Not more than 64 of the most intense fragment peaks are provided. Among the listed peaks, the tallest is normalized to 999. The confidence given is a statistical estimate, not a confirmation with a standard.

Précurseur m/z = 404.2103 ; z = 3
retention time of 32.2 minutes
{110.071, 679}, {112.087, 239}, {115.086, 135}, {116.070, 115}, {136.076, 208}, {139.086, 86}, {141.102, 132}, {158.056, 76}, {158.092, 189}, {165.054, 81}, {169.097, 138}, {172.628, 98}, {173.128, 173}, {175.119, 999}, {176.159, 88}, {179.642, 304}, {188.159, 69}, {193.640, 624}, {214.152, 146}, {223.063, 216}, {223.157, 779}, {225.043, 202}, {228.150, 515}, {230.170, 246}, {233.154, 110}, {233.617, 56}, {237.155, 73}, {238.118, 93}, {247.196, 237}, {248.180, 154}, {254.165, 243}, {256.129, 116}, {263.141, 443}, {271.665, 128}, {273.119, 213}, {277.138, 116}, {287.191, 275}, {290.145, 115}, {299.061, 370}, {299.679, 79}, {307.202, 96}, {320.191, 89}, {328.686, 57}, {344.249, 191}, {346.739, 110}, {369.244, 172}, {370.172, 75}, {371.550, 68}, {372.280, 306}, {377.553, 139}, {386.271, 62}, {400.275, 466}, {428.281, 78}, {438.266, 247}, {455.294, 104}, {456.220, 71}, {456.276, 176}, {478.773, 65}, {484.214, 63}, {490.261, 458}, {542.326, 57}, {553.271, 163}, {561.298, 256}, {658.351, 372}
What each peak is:
ion	m/z
y1 +R	175.12
y2 +D	290.15
y4 +SI	490.26
y5 +A	561.30
y6 +P	658.35
b1 +(tmt)-R	386.27
b1^2	193.64
b2 +S(ph)	553.27
b2^2	277.14
y1-NH3	158.09
y2-NH3	273.12
b2-H3PO4	455.29
b2-H3PO4^2	228.15
prec-H3PO4^3	371.55
int(PAS-H2O)	238.12
int(PAS)	256.13
immonium R-NH3	112.09
cleaved tag	230.17
Sequence: (tmt)-RS(ph)PASIDR
Confidence: very strong, 99%
Modified residues: a TMT 6/10/11-plex tag on the N-terminus and phosphorylation on S2 | Formula: C44[13C]4H85N15[15N]O18P | Theoretical neutral mass: 1209.6070 Da | Backbone bonds with an ion: 6 of 7 | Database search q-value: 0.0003 | Taxon: Homo sapiens | Stretches of unproven order: S5-I6

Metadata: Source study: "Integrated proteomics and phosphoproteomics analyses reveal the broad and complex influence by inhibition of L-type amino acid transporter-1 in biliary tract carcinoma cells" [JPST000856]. The sample was prepared from Homo sapiens. Recorded for this sample: strain: KKU-100; material: biliary tract cancer cells; extract: IMAC phosphopeptide enrichment. The proteins were cleaved with trypsin. Measured on Q Exactive.